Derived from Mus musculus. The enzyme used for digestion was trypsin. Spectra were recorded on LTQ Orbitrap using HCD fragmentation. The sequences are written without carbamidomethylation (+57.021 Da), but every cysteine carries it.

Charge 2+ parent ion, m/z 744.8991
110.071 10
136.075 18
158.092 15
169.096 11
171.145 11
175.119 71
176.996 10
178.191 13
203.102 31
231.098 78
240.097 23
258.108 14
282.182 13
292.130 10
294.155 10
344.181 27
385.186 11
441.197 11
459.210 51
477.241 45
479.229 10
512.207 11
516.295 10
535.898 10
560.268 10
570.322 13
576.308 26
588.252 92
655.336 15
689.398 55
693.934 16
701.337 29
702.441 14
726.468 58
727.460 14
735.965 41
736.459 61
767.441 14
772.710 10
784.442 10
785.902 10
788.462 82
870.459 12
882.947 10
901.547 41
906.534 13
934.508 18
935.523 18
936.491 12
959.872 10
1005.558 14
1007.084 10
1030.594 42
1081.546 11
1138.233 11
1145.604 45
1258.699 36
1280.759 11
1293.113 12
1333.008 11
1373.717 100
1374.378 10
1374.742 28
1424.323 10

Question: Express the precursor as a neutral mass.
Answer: It is 1487.784 Da, since (m/z − 1.00728) × 2 gives that value.

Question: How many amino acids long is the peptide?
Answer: 14 amino acid residues.

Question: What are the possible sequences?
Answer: (me2)-SDIDEIVLVGGSTR
Match confidence: 90%

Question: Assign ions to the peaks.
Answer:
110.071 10 ?
136.075 18 ?
158.092 15 y1-NH3
169.096 11 ?
171.145 11 ?
175.119 71 y1
176.996 10 ?
178.191 13 ?
203.102 31 a2
231.098 78 b2
240.097 23 ?
258.108 14 ?
282.182 13 ?
292.130 10 ?
294.155 10 ?
344.181 27 b3
385.186 11 ?
441.197 11 b4-H2O
459.210 51 b4
477.241 45 y5
479.229 10 ?
512.207 11 ?
516.295 10 ?
535.898 10 ?
560.268 10 ?
570.322 13 ?
576.308 26 y6
588.252 92 b5
655.336 15 ?
689.398 55 y7
693.934 16 ?
701.337 29 b6
702.441 14 ?
726.468 58 ?
727.460 14 ?
735.965 41 ?
736.459 61 ?
767.441 14 ?
772.710 10 ?
784.442 10 ?
785.902 10 ?
788.462 82 y8
870.459 12 ?
882.947 10 ?
901.547 41 y9
906.534 13 ?
934.508 18 ?
935.523 18 ?
936.491 12 ?
959.872 10 ?
1005.558 14 ?
1007.084 10 ?
1030.594 42 y10
1081.546 11 ?
1138.233 11 ?
1145.604 45 y11
1258.699 36 y12
1280.759 11 ?
1293.113 12 ?
1333.008 11 ?
1373.717 100 y13
1374.378 10 ?
1374.742 28 ?
1424.323 10 ?